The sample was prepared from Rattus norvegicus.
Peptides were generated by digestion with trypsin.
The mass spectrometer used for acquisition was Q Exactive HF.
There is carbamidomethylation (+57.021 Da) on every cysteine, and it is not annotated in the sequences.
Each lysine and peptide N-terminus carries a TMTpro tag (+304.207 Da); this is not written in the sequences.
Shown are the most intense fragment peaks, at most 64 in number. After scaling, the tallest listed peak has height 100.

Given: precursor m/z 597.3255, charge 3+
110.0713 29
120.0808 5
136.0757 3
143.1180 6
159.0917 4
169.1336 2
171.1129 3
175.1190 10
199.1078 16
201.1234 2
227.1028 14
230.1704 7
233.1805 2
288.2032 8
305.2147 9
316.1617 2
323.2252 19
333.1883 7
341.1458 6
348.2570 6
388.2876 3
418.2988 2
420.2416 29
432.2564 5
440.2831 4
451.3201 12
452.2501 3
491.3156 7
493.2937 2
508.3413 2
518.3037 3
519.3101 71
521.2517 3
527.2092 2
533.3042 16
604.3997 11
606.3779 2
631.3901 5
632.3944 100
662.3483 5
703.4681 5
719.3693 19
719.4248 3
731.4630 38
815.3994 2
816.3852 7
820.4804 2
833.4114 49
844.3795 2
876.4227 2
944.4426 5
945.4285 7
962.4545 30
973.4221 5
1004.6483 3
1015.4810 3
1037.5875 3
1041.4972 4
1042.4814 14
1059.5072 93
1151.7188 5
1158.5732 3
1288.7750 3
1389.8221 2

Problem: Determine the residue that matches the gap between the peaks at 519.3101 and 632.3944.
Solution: Gap: 113.0843 | Match: leucine or isoleucine (L/I) | Residue mass: 113.0841

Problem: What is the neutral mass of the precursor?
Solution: Multiplying (m/z − 1.00728) by 3 gives a neutral mass of 1788.955 Da.

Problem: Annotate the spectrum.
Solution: 175.12 is y1, 199.11 is internal PE-CO, 201.12 is internal TV, 227.10 is internal PE, 305.21 is cleaved tag, 316.16 is y3-NH3, 333.19 is y3, 341.15 is internal PEN, 420.24 is b1, 432.26 is y4, 491.32 is a2, 519.31 is b2, 521.25 is y10-H2O²⁺, 527.21 is internal PENGE, 533.30 is y5, 604.40 is a3, 632.39 is b3, 662.35 is y6, 703.47 is a4, 719.37 is y7, 731.46 is b4, 815.40 is y8-H2O, 816.39 is y8-NH3, 833.41 is y8, 944.44 is y9-H2O, 945.43 is y9-NH3, 962.45 is y9, 1041.50 is y10-H2O, 1042.48 is y10-NH3, 1059.51 is y10, 1158.57 is y11

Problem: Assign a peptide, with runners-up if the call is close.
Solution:
1. DVIVPENGETVGTR, 0.99